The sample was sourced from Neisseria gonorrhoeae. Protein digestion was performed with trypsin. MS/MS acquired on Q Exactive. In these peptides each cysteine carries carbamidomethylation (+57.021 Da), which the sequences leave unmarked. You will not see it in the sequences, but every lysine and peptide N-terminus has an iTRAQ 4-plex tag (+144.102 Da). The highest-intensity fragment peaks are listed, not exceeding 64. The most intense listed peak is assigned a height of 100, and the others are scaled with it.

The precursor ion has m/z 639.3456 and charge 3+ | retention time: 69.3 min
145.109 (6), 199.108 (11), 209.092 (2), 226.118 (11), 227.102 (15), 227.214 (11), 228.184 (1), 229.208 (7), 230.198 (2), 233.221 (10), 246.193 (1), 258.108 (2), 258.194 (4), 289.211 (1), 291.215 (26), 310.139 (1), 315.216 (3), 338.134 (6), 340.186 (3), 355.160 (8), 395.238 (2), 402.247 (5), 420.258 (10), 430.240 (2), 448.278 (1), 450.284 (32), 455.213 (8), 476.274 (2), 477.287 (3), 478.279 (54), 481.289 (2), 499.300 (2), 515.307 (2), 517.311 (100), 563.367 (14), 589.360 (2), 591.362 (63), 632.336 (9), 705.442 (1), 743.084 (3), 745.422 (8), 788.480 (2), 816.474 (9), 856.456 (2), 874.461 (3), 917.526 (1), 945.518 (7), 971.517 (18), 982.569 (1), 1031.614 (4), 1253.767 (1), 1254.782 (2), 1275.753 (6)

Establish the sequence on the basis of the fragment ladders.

Precursor m/z = 639.3456, charge = 3+, neutral mass = 1915.015 Da.

y series from the C-terminal end, starting value H2O + H+ (19.018):
y1 291.215: +272.197 = K(+144.10)
y2 420.258: +129.043 = E
y3 517.311: +97.053 = P
y4 632.336: +115.025 = D
y5 745.422: +113.086 = L/I
y6 874.461: +129.039 = E
y7 971.517: +97.056 = P
Taking the last y ion from MH+ leaves 944.51 = residues left unassigned

The b series is read from the N-terminus and starts from a proton (1.007):
b1 258.194: +257.187 = L/I with the terminal +144.10
b2 315.216: +57.022 = G
b3 478.279: +163.063 = Y
b4 591.362: +113.083 = L/I
b6 816.474: +225.112 = a gap (could be P + Q, in either order)
b7 945.518: +129.044 = E

From these steps alone: LGYL<gap 225.112>EPELDPEK. L is written for L/I.

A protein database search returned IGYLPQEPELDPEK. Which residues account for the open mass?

225.112: PQ, 225.111 by calculation
Its calculated mass is 1915.018 Da, and the precursor gives 1915.015.

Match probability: 0.99
Fragment annotation:
* 145.109 = tag ion
* 199.108 = internal EP-CO
* 209.092 = internal EP-H2O
* 226.118 = internal PQ
* 227.102 = internal EP
* 230.198 = a1
* 258.108 = internal QE
* 258.194 = b1
* 291.215 = y1
* 315.216 = b2
* 340.186 = internal PEL
* 355.160 = internal PQE
* 402.247 = y2-H2O
* 420.258 = y2
* 450.284 = a3
* 455.213 = internal PELD
* 478.279 = b3
* 499.300 = y3-H2O
* 517.311 = y3
* 563.367 = a4
* 591.362 = b4
* 632.336 = y4
* 745.422 = y5
* 788.480 = a6
* 816.474 = b6
* 856.456 = y6-H2O
* 874.461 = y6
* 917.526 = a7
* 945.518 = b7
* 971.517 = y7